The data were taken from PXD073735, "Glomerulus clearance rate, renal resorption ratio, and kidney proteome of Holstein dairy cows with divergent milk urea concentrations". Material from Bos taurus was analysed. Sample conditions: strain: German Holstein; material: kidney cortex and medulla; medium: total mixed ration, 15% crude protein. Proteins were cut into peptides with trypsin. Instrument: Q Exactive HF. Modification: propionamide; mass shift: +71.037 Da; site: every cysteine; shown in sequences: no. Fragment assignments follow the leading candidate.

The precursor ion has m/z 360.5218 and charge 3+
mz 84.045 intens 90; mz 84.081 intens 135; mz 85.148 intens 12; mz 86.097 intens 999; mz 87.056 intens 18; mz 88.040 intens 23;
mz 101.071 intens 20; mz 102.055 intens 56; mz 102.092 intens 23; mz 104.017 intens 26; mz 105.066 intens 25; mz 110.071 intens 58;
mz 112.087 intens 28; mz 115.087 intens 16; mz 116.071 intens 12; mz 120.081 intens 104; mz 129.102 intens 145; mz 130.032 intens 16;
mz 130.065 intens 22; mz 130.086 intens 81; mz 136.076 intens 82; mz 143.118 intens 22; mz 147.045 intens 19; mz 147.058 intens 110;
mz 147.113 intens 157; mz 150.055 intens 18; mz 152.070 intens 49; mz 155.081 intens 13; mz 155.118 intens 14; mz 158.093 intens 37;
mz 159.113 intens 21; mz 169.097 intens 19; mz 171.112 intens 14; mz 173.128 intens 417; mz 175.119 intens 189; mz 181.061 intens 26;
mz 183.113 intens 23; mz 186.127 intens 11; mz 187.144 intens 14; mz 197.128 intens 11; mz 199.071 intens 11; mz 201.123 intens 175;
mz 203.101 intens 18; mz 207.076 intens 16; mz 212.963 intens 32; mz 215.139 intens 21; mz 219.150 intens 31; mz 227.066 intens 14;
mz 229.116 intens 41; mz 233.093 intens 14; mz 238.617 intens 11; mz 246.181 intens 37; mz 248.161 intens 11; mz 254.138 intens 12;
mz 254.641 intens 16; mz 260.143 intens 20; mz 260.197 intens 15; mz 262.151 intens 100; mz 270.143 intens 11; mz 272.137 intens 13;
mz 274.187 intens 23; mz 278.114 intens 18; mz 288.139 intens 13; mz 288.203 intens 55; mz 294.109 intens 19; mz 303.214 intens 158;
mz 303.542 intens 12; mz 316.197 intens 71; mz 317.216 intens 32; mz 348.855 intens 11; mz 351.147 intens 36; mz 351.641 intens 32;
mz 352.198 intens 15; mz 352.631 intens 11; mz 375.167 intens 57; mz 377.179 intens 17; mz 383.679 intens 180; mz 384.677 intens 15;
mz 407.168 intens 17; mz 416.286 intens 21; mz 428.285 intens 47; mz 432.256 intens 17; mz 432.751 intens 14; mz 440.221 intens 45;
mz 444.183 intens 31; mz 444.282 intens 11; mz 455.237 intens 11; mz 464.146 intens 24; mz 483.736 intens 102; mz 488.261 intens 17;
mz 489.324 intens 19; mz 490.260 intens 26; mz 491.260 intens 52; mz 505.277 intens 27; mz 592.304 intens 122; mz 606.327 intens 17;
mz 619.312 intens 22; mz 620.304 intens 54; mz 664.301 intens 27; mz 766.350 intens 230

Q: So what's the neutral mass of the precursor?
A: Neutral mass = 3 × (m/z − 1.00728) = 1078.544 Da.

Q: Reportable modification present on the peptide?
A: No, none to report.

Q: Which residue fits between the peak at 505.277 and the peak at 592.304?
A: A gap of 87.027 fits serine (S), residue mass 87.032.

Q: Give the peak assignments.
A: 175.119 y1; 303.214 y2; 505.277 y4; 592.304 y5; 766.350 y6; 383.679 y6^2+; 440.221 y7^2+; 483.736 y8^2+; 201.123 b2; 158.093 y1-NH3; 288.139 y5-NH3^2+; 375.167 y6-NH3^2+; 183.113 b2-H2O; 173.128 a2; 464.146 int. CSSD; 84.081 imm(K-NH3); 86.097 imm(L/I); 88.040 imm(D); 112.087 imm(R-NH3)

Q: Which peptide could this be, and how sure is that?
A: ISICSSDKR
How sure: high, 99%

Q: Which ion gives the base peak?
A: m/z: 86.097 | Ion: imm(L/I) | Description: the immonium ion of leucine or isoleucine

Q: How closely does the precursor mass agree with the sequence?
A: The deviation from the calculated m/z of 360.5220 is -0.5 ppm.

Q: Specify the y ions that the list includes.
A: y1, y2, y4, y5, y6, y7 and y8.